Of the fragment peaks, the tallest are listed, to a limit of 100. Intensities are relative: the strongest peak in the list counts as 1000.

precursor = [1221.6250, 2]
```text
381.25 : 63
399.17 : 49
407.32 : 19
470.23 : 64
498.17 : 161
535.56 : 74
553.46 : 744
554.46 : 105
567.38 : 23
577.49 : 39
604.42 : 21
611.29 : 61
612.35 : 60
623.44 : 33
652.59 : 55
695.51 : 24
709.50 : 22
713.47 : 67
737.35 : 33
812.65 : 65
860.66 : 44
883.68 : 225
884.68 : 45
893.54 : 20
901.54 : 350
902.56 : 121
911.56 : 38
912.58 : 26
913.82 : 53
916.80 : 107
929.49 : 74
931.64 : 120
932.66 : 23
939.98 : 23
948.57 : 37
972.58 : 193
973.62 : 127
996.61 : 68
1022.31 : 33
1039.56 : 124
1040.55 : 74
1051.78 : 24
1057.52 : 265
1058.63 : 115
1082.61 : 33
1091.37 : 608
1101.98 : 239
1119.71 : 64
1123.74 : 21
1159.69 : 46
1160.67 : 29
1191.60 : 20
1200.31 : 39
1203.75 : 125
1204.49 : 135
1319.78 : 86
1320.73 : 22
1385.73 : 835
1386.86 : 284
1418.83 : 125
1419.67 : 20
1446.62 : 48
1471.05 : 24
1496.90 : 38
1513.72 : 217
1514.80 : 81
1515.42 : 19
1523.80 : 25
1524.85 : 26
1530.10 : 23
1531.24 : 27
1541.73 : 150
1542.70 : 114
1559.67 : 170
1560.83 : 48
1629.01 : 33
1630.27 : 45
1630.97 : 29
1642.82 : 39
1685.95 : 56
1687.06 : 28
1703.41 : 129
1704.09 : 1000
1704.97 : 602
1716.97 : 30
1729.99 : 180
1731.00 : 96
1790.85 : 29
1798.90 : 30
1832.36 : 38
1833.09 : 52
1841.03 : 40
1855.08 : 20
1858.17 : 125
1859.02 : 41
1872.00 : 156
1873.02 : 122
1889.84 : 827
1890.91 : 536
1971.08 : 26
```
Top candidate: C[+57.0215]TPLLQSEQPEYIAC[+57.0215]VPPVIK (prob. 0.99)
PTMs: carbamidomethylation on C1 and carbamidomethylation on C15
Calculated mass: 2441.2335 Da
Share of listed intensity explained: 59%
Backbone bonds with an ion: 13 of 20
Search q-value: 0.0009
Protein match: Zinc-regulated transporter 3 (ZRT3, P34240)
Residues: 198-218
Species: Saccharomyces cerevisiae
Residues whose order the peaks leave open: C1-T2, P3-L4, P10-E11, P17-K21
Peaks accounted for:
553.46	y5
652.59	y6
812.65	y7
883.68	y8
996.61	y9
1159.69	y10
1385.73	y12
1513.72	y13
1642.82	y14
1729.99	y15
1858.17	y16
1971.08	y17
1091.37	y19^2+
713.47	b6
929.49	b8
1057.52	b9
1446.62	b12
1559.67	b13
1630.97	b14
1790.85	b15
1889.84	b16
1496.90	y13-NH3
1841.03	y16-NH3
567.38	b5-H2O
695.51	b6-H2O
911.56	b8-H2O
1039.56	b9-H2O
1541.73	b13-H2O
1872.00	b16-H2O
901.54	a8
554.46	y5 isotope
884.68	y8 isotope
1058.63	b9 isotope
1160.67	y10 isotope
1386.86	y12 isotope
1514.80	y13 isotope
1560.83	b13 isotope
1731.00	y15 isotope
1859.02	y16 isotope
1873.02	b16-H2O isotope
1890.91	b16 isotope

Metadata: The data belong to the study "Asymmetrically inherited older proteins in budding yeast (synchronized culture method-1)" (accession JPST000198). Taxon: Saccharomyces cerevisiae. The sample: material: mother cells; treatment: alpha-factor synchronization; time: one cell cycle after G1 release; fraction: fraction 5. Digestion was done with trypsin. Instrument for these spectra: LTQ Orbitrap. Fragment tolerance: 0.5 m/z.